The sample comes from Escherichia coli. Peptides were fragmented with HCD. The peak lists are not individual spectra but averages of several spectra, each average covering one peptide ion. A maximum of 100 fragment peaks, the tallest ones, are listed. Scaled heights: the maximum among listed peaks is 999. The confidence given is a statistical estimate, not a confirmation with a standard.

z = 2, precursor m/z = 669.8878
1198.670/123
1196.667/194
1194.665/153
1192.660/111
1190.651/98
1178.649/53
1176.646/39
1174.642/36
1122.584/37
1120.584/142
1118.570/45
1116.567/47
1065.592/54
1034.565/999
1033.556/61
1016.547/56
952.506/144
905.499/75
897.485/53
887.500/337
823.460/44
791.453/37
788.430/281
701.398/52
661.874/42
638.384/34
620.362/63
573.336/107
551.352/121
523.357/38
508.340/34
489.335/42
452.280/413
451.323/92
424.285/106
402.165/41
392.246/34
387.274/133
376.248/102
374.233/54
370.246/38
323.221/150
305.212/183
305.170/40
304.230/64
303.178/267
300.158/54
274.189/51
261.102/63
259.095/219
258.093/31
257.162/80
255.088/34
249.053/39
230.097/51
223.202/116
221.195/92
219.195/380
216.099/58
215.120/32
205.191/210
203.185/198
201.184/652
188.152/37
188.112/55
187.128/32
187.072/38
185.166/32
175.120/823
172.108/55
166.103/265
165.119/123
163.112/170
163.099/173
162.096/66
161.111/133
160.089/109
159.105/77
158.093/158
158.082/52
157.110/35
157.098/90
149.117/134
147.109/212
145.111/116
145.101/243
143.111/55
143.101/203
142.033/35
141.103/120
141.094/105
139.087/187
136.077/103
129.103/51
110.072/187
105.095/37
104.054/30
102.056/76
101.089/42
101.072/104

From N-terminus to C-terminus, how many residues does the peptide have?
Length: 9 residues.

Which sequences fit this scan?
(itraq8)-FVSQGELVR
Est. probability: 99%
Could also be: n/a

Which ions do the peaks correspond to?
101.072 Q immonium, 102.056 E immonium, 157.110 y1-H2O, 158.093 y1-NH3, 175.120 y1, 257.162 y2-NH3, 274.189 y2, 300.158 int(GEL), 305.212 cleaved tag, 370.246 y3-NH3, 387.274 y3, 402.165 int(SQGE), 424.285 a1, 452.280 b1, 523.357 a2, 551.352 b2, 573.336 y5, 638.384 b3, 701.398 y6, 788.430 y7, 823.460 b5, 887.500 y8, 952.506 b6, 1065.592 b7

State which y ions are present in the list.
y1, y2, y3, y5, y6, y7 and y8.